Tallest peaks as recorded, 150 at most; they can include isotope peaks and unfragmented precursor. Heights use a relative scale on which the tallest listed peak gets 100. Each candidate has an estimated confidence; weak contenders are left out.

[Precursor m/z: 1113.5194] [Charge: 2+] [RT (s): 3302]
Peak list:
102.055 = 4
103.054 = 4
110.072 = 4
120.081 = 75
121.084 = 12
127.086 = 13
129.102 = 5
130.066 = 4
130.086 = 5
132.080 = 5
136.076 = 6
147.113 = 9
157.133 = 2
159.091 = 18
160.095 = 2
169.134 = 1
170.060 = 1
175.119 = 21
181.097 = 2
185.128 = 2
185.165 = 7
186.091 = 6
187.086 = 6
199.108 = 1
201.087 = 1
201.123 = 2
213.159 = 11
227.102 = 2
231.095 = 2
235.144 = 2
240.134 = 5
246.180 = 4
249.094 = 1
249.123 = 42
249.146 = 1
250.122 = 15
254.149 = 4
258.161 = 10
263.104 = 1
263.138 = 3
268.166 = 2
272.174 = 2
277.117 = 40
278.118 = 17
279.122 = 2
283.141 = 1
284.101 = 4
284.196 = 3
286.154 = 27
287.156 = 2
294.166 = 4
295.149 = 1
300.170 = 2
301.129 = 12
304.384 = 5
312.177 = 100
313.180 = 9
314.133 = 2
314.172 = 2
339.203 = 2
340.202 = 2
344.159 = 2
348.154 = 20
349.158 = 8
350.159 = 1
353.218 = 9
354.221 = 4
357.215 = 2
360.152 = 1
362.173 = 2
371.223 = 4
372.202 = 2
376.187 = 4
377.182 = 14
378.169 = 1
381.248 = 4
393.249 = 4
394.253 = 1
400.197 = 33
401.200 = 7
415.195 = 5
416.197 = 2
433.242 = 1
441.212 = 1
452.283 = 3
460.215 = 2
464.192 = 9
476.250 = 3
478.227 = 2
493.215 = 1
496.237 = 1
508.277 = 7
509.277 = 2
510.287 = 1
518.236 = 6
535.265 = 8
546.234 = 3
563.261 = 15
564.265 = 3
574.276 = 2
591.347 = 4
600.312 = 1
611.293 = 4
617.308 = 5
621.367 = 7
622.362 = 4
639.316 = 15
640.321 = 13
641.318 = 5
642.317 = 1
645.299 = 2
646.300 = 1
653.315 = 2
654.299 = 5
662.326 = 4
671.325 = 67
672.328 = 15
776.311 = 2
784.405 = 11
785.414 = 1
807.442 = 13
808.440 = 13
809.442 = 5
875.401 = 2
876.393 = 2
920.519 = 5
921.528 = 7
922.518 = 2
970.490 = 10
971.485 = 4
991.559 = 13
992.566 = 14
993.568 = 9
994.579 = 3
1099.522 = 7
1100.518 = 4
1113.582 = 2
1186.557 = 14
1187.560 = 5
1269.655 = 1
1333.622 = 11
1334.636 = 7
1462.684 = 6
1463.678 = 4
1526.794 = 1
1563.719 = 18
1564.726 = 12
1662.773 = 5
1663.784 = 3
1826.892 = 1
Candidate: VWDYVTQ[Deamidated]FSEWIPFDHR (prob. 0.99)
PTMs: deamidation on Q7 | Chemical formula: C107H140N24O29 | Precursor mass error: +1.1 ppm | Explained intensity: 56% | Bond coverage: 13 of 16 | From protein: UDP-galactopyranose mutase C-terminal domain-containing protein (PCOR1329_LOCUS80272, A0ABN9XZD4) | Measured neutral mass: 2225.024 Da
Matched peaks: 175.119 [y1], 312.177 [y2], 574.276 [y4], 671.325 [y5], 784.405 [y6], 970.490 [y7], 1099.522 [y8], 1186.557 [y9], 1333.622 [y10], 1462.684 [y11], 1563.719 [y12], 1662.773 [y13], 286.154 [b2], 294.166 [y2-H2O], 295.149 [y2-NH3], 653.315 [y5-H2O], 654.299 [y5-NH3], 546.234 [b4-H2O], 645.299 [b5-H2O], 875.401 [b7-H2O], 876.393 [b7-NH3], 258.161 [a2], 201.123 [int(VT)], 231.095 [int(TQ[Deamidated])], 235.144 [int(YV-CO)], 249.123 [int(Q[Deamidated]F-CO)], 263.104 [int(FD)], 263.138 [int(YV)], 272.174 [int(WI-CO)], 277.117 [int(Q[Deamidated]F)], 300.170 [int(WI)], 360.152 [int(PFD)], 102.055 [imm E], 110.072 [imm H], 120.081 [imm F], 136.076 [imm Y], 159.091 [imm W], 121.084 [imm F iso1], 160.095 [imm W iso1], 278.118 [int(Q[Deamidated]F) iso1], 279.122 [int(Q[Deamidated]F) iso2], 287.156 [b2 iso1], 313.180 [y2 iso1], 646.300 [b5-H2O iso1], 672.328 [y5 iso1], 785.414 [y6 iso1], 971.485 [y7 iso1], 1100.518 [y8 iso1], 1187.560 [y9 iso1], 1334.636 [y10 iso1], 1463.678 [y11 iso1], 1564.726 [y12 iso1], 1663.784 [y13 iso1]

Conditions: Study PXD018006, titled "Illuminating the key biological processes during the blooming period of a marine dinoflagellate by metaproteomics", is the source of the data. The material is from Prorocentrum donghaiense. Experimental condition: material: cells (field phytoplankton); setting: coastal sea, dinoflagellate bloom area; extract: tryptic peptides, high-pH reversed-phase fraction. Proteins were subjected to digestion with trypsin. Fragmentation was carried out by HCD, with Q Exactive HF as the instrument.